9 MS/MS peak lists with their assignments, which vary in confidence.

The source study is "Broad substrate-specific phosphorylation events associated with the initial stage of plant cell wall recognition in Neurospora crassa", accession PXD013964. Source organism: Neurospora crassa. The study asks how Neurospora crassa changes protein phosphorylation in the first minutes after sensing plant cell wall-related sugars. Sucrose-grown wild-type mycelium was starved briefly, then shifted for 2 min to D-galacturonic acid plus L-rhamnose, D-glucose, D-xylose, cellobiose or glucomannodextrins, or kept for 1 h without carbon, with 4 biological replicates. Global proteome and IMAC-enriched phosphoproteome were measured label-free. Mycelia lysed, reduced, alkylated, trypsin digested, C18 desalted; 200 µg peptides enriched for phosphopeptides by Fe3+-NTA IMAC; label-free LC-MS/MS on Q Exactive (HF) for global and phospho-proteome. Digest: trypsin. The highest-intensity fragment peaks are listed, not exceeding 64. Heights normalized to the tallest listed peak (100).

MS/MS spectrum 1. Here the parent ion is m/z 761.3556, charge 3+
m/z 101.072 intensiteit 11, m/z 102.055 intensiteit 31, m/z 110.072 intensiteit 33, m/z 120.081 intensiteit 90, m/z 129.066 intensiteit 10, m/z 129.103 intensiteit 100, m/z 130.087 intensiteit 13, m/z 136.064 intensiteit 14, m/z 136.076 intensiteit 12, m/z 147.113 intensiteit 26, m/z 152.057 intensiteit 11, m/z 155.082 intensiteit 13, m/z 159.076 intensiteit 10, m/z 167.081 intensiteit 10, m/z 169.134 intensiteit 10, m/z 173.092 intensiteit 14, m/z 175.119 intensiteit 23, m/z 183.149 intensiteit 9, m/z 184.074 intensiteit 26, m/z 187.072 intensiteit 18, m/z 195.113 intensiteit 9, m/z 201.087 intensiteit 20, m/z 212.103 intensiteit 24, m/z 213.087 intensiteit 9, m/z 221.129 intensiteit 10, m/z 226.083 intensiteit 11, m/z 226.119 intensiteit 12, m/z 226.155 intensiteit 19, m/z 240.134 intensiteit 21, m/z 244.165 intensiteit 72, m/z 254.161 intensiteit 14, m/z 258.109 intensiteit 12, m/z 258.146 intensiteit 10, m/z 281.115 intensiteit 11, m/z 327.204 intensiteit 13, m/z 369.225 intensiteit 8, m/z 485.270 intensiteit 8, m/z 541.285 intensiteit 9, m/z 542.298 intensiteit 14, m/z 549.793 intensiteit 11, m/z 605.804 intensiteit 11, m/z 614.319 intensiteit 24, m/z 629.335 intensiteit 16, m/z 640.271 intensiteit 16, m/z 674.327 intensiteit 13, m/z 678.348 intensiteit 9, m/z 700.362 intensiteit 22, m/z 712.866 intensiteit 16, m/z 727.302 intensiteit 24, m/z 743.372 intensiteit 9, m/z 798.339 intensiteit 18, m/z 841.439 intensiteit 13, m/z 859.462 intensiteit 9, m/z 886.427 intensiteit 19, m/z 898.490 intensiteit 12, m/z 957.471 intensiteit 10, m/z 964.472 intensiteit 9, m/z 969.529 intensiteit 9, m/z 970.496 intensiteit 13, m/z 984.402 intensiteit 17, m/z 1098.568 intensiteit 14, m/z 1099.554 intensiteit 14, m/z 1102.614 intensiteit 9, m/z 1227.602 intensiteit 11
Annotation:
* 147.113 = y1
* 244.165 = y2
* 640.271 = y6
* 727.302 = y7
* 798.339 = y8
* 984.402 = y10
* 258.146 = b2
* 898.490 = b7
* 969.529 = b8
* 485.270 = b8^2
* 1098.568 = b9
* 549.793 = b9^2
* 1227.602 = b10
* 614.319 = b10^2
* 678.348 = b12^2
* 129.103 = y1-H2O
* 130.087 = y1-NH3
* 226.155 = y2-H2O
* 327.204 = y3-H3PO4
* 542.298 = y6-H3PO4
* 629.335 = y7-H3PO4
* 700.362 = y8-H3PO4
* 886.427 = y10-H3PO4
* 957.471 = y11-H3PO4
* 240.134 = b2-H2O
* 541.285 = b9-NH3^2
* 605.804 = b10-NH3^2
* 258.109 = int. EAG
* 102.055 = imm E
Leading candidate: KEIERLEAEEAGEASGSAT[Phospho]PK, 0.95

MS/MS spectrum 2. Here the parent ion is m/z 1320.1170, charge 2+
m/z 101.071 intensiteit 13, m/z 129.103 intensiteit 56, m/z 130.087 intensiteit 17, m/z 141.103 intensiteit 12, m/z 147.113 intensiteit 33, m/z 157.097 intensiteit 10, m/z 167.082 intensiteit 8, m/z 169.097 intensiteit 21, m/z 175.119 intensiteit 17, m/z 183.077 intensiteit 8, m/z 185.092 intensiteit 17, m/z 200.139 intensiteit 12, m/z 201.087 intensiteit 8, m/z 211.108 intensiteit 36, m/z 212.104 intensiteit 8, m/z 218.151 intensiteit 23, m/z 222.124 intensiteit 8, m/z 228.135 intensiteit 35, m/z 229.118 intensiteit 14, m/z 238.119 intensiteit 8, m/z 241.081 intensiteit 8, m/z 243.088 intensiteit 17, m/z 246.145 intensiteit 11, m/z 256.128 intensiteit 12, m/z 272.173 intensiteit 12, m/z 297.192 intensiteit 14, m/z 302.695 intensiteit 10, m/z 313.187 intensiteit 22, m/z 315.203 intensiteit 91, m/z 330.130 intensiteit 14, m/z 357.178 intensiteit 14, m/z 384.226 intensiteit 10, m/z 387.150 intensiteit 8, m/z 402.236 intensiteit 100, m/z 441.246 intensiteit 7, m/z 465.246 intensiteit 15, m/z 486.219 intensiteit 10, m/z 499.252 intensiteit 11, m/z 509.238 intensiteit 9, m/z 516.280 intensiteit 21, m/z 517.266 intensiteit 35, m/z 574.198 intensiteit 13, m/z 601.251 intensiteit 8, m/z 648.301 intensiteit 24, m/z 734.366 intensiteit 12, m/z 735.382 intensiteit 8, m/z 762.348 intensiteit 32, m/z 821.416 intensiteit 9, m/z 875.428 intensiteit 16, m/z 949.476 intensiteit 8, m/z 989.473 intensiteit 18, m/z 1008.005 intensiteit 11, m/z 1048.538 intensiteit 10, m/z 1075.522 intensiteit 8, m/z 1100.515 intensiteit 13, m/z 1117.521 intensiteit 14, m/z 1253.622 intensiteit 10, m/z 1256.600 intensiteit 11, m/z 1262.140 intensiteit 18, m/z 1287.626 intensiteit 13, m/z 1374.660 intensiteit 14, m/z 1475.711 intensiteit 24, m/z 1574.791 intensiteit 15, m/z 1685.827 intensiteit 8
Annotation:
* 147.113 = y1
* 218.151 = y2
* 315.203 = y3
* 402.236 = y4
* 517.266 = y5
* 648.301 = y6
* 762.348 = y7
* 875.428 = y8
* 989.473 = y9
* 1117.521 = y10
* 1287.626 = y12
* 1374.660 = y13
* 1475.711 = y14
* 1574.791 = y15
* 1008.005 = y19^2
* 229.118 = b2
* 357.178 = b3
* 129.103 = y1-H2O
* 130.087 = y1-NH3
* 200.139 = y2-H2O
* 297.192 = y3-H2O
* 384.226 = y4-H2O
* 499.252 = y5-H2O
* 1100.515 = y10-NH3
* 1685.827 = y16-NH3
* 211.108 = b2-H2O
* 141.103 = int. PA-CO
* 157.097 = int. PS-CO
* 167.082 = int. PS-H2O
* 169.097 = int. PA
* 185.092 = int. PS
* 228.135 = int. VQ
* 238.119 = int. SPA-H2O
* 256.128 = int. SPA
* 313.187 = int. PSK
* 441.246 = int. PSKQ
* 101.071 = imm Q
Leading candidate: [Acetyl]-SVQTS[Phospho]PSKQVTSGIQNLNMDSPAK, 0.75; else [Acetyl]-SVQT[Phospho]SPSKQVTSGIQNLNMDSPAK, 0.15; else [Acetyl]-SVQTSPS[Phospho]KQVTSGIQNLNMDSPAK, 0.05
Same sequence; the site is what is uncertain.

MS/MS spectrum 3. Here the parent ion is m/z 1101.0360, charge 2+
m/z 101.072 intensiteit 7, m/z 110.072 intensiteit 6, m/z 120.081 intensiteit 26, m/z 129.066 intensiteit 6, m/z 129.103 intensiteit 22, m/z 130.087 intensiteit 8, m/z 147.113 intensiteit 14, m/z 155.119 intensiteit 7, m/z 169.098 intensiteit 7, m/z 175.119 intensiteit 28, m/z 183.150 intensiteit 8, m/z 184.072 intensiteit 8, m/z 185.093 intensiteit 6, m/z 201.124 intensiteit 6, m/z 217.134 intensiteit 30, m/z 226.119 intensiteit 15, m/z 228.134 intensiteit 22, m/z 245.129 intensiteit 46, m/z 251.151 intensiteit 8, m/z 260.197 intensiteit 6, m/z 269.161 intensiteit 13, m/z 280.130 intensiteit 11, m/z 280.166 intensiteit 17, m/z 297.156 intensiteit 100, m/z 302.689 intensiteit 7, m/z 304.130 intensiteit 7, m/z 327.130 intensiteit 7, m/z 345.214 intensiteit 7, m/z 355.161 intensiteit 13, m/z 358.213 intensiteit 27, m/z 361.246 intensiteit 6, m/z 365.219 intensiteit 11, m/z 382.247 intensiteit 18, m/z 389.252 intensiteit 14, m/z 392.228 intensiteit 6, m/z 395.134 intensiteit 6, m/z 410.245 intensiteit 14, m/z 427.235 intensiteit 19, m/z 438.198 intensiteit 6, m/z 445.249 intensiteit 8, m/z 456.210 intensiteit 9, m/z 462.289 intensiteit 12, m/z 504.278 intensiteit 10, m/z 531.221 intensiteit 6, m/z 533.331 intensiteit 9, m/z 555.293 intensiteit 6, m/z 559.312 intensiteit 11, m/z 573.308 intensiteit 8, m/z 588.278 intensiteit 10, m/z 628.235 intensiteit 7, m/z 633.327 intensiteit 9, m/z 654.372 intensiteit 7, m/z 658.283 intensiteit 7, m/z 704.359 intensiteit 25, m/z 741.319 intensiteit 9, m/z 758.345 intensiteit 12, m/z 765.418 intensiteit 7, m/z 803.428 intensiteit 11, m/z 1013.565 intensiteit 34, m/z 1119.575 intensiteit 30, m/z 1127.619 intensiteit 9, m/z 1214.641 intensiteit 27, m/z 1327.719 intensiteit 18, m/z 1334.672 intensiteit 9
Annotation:
* 175.119 = y1
* 389.252 = y3
* 504.278 = y4
* 633.327 = y5
* 704.359 = y6
* 803.428 = y7
* 1013.565 = y9
* 1214.641 = y11
* 1327.719 = y12
* 120.081 = imm F
Leading candidate: S[Phospho]TSSFGNIISNPIVAEDTIR, 0.35; else STSS[Phospho]FGNIISNPIVAEDTIR, 0.30; else STS[Phospho]SFGNIISNPIVAEDTIR, 0.15; else ST[Phospho]SSFGNIISNPIVAEDTIR, 0.05
Same sequence; the site is what is uncertain.

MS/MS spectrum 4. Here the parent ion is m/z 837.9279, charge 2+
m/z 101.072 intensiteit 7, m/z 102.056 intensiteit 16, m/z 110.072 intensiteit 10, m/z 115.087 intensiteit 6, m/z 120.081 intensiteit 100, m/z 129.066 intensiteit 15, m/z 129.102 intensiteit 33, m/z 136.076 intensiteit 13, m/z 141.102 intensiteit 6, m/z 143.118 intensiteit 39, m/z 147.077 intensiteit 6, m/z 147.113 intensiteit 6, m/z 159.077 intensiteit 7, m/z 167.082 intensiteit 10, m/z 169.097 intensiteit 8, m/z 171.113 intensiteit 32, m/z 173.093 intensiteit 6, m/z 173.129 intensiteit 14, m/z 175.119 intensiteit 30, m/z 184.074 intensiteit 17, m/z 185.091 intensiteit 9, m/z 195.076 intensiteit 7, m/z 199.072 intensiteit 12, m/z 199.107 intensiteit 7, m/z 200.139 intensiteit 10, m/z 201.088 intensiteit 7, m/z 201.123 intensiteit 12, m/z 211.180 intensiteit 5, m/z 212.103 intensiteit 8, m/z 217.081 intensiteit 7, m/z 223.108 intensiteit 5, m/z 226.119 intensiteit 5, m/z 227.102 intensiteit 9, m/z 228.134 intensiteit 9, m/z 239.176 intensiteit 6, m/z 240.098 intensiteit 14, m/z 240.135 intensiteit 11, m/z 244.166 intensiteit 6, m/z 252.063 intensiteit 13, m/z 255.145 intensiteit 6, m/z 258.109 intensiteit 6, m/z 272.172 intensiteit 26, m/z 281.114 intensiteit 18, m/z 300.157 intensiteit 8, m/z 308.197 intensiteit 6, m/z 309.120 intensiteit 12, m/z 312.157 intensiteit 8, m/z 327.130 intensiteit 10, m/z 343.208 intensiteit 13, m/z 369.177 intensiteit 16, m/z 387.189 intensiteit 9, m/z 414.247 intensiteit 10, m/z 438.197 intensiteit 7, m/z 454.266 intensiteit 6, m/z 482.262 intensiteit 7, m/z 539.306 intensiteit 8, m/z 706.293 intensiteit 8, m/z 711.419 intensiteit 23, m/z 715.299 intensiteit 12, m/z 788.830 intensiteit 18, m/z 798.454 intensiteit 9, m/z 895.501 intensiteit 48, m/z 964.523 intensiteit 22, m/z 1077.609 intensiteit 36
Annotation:
* 175.119 = y1
* 272.172 = y2
* 343.208 = y3
* 414.247 = y4
* 711.419 = y7
* 798.454 = y8
* 895.501 = y9
* 171.113 = b2
* 300.157 = b3
* 387.189 = b4
* 255.145 = y2-NH3
* 964.523 = y10-H3PO4
* 1077.609 = y11-H3PO4
* 539.306 = y11-H3PO4^2
* 369.177 = b4-H2O
* 482.262 = b5-H2O
* 143.118 = a2
* 240.135 = int. AAP
* 102.056 = imm E
Leading candidate: GIESLLS[Phospho]PSPSLAAPR, 0.99

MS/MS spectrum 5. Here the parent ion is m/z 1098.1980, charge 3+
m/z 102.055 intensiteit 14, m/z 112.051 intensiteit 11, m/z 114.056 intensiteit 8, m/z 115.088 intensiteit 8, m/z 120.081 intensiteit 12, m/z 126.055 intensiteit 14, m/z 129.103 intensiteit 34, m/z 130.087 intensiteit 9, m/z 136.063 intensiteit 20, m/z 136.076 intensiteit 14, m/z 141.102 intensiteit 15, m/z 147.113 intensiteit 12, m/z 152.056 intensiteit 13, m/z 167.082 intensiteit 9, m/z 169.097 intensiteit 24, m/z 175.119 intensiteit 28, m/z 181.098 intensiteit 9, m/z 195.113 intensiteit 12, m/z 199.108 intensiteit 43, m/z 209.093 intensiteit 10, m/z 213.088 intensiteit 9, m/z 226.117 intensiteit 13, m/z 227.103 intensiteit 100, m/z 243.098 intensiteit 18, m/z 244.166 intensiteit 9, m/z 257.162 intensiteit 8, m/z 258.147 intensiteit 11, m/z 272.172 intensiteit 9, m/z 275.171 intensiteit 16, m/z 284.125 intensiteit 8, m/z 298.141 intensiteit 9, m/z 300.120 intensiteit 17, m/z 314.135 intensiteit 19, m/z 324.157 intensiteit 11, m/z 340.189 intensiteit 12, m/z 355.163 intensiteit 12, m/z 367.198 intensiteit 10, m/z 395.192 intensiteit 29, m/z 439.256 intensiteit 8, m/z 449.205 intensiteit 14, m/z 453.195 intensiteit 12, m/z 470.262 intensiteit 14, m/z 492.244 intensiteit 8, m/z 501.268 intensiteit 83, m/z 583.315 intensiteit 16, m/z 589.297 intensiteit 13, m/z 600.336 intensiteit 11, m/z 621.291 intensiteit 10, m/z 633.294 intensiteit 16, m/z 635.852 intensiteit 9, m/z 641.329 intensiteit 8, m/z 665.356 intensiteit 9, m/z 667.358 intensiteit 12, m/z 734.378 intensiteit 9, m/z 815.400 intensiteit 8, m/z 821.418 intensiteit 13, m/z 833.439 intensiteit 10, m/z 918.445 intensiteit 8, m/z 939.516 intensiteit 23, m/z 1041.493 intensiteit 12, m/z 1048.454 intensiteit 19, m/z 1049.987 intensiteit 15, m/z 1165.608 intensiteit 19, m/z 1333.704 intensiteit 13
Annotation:
* 147.113 = y1
* 275.171 = y2
* 501.268 = y4
* 600.336 = y5
* 939.516 = y8
* 470.262 = y8^2
* 1165.608 = y10
* 583.315 = y10^2
* 1333.704 = y12
* 667.358 = y12^2
* 300.120 = b3
* 641.329 = b6
* 129.103 = y1-H2O
* 130.087 = y1-NH3
* 257.162 = y2-H2O
* 258.147 = y2-NH3
* 167.082 = b2-H2O
* 821.418 = b8-H3PO4
* 298.141 = int. PAE
* 324.157 = int. PEP
* 340.189 = int. PEL
* 355.163 = int. PEQ
* 395.192 = int. PPAE
* 439.256 = int. PELV
* 492.244 = int. PPPAE
* 589.297 = int. PPPPAE
* 621.291 = int. PPAEPE
* 665.356 = int. PEPELV
* 102.055 = imm E
Leading candidate: SPDVNKPT[Phospho]PPPPAEPEPEPAPEPELVPEQK, 0.85

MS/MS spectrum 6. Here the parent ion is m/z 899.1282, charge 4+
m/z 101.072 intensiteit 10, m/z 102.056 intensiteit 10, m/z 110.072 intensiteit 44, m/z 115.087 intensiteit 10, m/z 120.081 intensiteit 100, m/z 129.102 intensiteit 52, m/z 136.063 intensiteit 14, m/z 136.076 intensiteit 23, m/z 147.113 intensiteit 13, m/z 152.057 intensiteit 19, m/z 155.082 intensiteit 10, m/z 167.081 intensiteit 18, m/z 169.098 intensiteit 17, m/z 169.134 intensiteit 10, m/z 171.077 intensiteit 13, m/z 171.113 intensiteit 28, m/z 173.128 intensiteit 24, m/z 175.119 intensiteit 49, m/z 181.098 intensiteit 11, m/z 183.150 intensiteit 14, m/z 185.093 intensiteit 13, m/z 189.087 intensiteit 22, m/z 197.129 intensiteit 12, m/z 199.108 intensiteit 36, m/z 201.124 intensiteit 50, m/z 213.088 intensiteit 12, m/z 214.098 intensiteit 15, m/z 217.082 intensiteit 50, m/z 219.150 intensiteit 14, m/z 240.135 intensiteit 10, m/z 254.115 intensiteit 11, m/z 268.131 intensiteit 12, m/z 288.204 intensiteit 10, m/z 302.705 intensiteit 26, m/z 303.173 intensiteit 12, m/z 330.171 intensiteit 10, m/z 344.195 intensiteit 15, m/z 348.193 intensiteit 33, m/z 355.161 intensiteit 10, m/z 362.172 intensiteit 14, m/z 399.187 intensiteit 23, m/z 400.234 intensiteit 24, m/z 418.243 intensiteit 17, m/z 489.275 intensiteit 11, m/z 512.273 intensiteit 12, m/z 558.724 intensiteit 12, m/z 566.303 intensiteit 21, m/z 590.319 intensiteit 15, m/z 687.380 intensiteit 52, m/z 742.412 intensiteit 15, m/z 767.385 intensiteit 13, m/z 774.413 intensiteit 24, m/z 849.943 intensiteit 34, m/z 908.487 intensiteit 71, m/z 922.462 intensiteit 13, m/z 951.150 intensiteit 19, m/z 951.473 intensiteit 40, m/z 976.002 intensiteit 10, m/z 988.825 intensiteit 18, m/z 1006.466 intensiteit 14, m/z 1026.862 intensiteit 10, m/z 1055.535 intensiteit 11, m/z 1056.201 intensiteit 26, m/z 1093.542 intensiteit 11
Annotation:
* 175.119 = y1
* 418.243 = y4
* 489.275 = y5
* 590.319 = y6
* 687.380 = y7
* 344.195 = y7^2
* 774.413 = y8
* 1093.542 = y11
* 199.108 = b2
* 558.724 = b10^2
* 400.234 = y4-H2O
* 181.098 = b2-H2O
* 268.131 = b3-H2O
* 355.161 = b4-H3PO4
* 171.113 = a2
* 110.072 = imm H
* 120.081 = imm F
Leading candidate: TPSS[Phospho]PSLNHDFFSDM[Oxidation]STHTNNSSTMSPTAGSVR, 0.40; else TPSSPS[Phospho]LNHDFFSDM[Oxidation]STHTNNSSTMSPTAGSVR, 0.10; else TPS[Phospho]SPSLNHDFFSDM[Oxidation]STHTNNSSTMSPTAGSVR, 0.10; else TPS[Phospho]SPSLNHDFFSDMSTHTNNSSTM[Oxidation]SPTAGSVR, 0.05
Same sequence; the site is what is uncertain.

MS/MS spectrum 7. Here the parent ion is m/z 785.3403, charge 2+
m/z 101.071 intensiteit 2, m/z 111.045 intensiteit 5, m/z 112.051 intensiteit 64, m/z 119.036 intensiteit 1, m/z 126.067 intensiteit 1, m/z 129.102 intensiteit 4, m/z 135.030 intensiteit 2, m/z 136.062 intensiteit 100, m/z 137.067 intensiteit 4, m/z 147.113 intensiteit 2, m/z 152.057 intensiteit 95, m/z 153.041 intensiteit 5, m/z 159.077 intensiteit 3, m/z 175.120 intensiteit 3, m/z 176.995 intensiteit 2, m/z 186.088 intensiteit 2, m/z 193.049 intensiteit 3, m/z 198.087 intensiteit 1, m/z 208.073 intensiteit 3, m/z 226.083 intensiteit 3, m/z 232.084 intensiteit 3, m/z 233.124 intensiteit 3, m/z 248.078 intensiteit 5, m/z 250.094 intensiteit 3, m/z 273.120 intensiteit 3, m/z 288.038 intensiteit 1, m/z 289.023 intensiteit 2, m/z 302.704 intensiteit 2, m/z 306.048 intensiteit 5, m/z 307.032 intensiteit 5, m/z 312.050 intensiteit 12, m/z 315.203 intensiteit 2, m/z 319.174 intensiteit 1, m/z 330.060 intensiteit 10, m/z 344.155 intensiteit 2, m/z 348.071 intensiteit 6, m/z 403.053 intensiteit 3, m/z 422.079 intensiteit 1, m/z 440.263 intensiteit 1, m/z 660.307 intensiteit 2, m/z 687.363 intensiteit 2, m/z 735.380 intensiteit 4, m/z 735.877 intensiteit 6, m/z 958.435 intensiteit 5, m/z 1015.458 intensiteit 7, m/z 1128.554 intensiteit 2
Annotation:
* 175.120 = y1
* 319.174 = y3
* 159.077 = b2
* 344.155 = b4
* 660.307 = y7-H3PO4
* 958.435 = y10-H3PO4
* 1015.458 = y11-H3PO4
* 1128.554 = y12-H3PO4
* 198.087 = b3-H2O
* 101.071 = imm Q
Leading candidate: ASGQLGPSNSQGS[Phospho]GSR, 0.45; else ASGQLGPSNS[Phospho]QGSGSR, 0.40
Same sequence; the site is what is uncertain.

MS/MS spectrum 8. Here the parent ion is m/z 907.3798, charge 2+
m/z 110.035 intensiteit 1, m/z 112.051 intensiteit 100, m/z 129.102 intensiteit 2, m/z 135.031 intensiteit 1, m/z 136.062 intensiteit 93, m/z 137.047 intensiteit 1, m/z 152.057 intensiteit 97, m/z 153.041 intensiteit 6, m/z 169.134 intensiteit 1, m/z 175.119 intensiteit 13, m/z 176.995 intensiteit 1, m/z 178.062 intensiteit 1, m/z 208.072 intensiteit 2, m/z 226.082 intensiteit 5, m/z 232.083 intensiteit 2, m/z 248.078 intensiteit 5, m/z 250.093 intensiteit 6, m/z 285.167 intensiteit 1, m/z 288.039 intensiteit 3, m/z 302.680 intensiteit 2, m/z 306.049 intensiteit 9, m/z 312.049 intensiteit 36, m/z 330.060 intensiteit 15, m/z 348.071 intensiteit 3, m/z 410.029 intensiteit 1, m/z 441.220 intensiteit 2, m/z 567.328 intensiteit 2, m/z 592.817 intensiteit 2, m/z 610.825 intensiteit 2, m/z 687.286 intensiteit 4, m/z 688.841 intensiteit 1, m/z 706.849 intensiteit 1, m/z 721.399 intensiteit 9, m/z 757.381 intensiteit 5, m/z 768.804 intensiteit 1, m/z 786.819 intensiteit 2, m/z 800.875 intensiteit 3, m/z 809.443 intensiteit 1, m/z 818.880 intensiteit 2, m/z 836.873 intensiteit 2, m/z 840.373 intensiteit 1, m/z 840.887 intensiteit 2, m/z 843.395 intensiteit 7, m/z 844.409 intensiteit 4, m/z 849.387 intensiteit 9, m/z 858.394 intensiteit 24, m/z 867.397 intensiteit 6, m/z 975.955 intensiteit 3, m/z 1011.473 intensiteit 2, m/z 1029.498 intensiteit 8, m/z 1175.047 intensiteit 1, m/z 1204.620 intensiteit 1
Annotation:
* 175.119 = y1
* 757.381 = y7
* 844.409 = y8
* 1029.498 = y10
* 285.167 = b3
* 1011.473 = y10-H2O
* 441.220 = b5-H3PO4
* 687.286 = b7-H3PO4
* 858.394 = precursor-H3PO4^2
Leading candidate: AGRSS[Phospho]MDGQSPPTTADR, 0.45; else AGRS[Phospho]SMDGQSPPTTADR, 0.40
Same sequence; the site is what is uncertain.

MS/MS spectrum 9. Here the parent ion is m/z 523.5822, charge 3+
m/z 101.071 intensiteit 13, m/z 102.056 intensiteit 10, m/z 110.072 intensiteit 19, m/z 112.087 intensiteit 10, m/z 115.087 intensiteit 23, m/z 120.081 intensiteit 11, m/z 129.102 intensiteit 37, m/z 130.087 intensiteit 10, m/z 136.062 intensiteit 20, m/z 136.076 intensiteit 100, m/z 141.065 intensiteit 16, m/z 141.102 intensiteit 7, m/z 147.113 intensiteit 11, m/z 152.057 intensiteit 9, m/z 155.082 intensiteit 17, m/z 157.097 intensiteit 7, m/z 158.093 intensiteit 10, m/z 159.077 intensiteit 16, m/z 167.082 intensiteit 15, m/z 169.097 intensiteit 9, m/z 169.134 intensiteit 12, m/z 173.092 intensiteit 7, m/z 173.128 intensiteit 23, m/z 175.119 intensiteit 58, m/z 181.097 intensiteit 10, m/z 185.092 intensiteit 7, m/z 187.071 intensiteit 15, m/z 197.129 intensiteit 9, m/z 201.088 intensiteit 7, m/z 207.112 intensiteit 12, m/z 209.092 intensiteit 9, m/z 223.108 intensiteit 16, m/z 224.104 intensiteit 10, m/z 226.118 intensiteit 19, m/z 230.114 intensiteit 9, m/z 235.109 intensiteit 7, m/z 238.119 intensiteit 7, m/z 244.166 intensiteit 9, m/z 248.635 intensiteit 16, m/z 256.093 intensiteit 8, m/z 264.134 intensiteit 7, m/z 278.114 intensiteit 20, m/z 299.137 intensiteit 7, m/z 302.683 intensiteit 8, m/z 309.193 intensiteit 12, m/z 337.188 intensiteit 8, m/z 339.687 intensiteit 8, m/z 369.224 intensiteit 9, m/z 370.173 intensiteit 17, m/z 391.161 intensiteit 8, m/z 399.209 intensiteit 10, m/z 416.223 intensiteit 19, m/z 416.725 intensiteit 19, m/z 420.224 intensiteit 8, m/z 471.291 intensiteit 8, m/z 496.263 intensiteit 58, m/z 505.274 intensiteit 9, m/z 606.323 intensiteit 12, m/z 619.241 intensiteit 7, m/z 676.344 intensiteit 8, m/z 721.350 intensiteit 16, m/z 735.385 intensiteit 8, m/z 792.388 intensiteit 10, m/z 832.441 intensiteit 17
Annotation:
* 175.119 = y1
* 505.274 = y4
* 606.323 = y5
* 721.350 = y6
* 792.388 = y7
* 230.114 = b2
* 158.093 = y1-NH3
* 299.137 = b3-H3PO4
* 370.173 = b4-H3PO4
* 101.071 = imm Q
* 112.087 = imm R-NH3
Leading candidate: TQS[Phospho]APVLADTTQTR, 0.95